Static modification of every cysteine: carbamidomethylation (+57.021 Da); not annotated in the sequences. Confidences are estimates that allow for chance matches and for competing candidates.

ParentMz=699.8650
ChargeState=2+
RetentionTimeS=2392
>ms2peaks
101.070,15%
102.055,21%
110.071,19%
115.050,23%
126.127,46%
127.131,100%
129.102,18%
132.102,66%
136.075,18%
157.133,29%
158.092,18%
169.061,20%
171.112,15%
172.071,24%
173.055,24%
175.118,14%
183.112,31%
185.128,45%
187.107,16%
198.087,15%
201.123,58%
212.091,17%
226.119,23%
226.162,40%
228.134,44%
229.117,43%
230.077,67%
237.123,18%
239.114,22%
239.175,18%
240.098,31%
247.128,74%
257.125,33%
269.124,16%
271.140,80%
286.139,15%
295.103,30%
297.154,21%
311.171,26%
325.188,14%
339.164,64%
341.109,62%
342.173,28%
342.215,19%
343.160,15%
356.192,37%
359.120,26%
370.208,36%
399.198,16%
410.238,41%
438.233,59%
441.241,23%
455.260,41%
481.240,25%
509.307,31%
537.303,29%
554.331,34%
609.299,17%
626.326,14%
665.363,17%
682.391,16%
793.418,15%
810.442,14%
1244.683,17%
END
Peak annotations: {"132.10": "y1", "247.13": "y2", "185.13": "b2", "455.26": "b5", "554.33": "b6", "682.39": "b7", "810.44": "b8", "229.12": "y2-H2O", "286.14": "y3-H2O", "343.16": "y4-H2O", "438.23": "b5-NH3", "537.30": "b6-NH3", "665.36": "b7-NH3", "793.42": "b8-NH3", "157.13": "a2", "228.13": "internal AVG", "230.08": "internal GGD", "271.14": "internal VGN", "356.19": "internal VQQ", "359.12": "internal EGGD", "370.21": "internal VGNV", "399.20": "internal GNVQ", "101.07": "immonium Q", "102.06": "immonium E"}
First choice: LAVGNVQQVEGGDL
Reliability: 99%
Elemental formula: C59H99N17O22
Share of listed intensity explained: 44%
Protein match: Pyruvate carboxylase (KCV87_26065, A0AA45R2K7)
Organism: Actinosynnema pretiosum

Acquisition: The sample was obtained from Actinosynnema pretiosum. Experimental condition: strain: ATCC 31280; material: mycelium cell lysate; genotype: wild type; extract: photoaffinity probe pull-down, streptavidin enrichment; tmt mix: dead-YNE control probe (126) and QG-YNE AP-3 probe (127). The digestion used trypsin. Spectra were acquired by HCD fragmentation; the instrument was Orbitrap Fusion Lumos.